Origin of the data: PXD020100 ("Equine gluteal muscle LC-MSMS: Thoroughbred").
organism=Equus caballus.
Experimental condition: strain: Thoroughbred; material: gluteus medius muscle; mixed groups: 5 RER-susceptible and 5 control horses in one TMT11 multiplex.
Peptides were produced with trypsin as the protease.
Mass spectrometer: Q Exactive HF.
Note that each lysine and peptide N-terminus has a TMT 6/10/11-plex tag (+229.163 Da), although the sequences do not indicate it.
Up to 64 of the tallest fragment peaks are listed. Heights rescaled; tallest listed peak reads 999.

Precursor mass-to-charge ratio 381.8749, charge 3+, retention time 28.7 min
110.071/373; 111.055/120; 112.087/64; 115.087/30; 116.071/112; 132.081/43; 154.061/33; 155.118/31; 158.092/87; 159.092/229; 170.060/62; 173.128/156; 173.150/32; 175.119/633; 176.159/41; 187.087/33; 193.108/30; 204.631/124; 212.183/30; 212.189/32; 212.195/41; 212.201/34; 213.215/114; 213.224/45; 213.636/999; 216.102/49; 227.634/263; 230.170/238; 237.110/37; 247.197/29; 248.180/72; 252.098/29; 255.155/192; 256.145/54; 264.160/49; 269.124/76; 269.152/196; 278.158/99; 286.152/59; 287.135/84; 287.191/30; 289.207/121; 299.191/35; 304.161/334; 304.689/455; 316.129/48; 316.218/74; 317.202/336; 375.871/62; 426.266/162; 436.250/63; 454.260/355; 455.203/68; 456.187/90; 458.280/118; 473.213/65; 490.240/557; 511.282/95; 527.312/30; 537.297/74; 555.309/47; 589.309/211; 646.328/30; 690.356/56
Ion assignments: {"y1": 175.12, "y2": 304.16, "y3": 490.24, "y4": 589.31, "y5": 690.36, "b1": 317.20, "b2": 454.26, "b2(2+)": 227.63, "b3": 555.31, "b3(2+)": 278.16, "y1-NH3": 158.09, "y2-H2O": 286.15, "y2-NH3": 287.14, "y3-NH3": 473.21, "y3-NH3(2+)": 237.11, "b2-H2O": 436.25, "b3-H2O": 537.30, "b3-H2O(2+)": 269.15, "a1": 289.21, "a2": 426.27, "a3": 527.31, "precursor-H2O(3+)": 375.87, "internal WE": 316.13, "imm(H)": 110.07, "imm(R-NH3)": 112.09, "imm(W)": 159.09, "cleaved tag": 230.17}
Plausible peptides:
* SHTVWER 0.99
Modified residues: only the fixed ones | Theoretical neutral mass: 1142.6035 Da | Error: -0.6 ppm | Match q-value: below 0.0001 | Protein's organism: Equus caballus | Observed mass: 1142.603 Da | Residues whose order the peaks leave open: none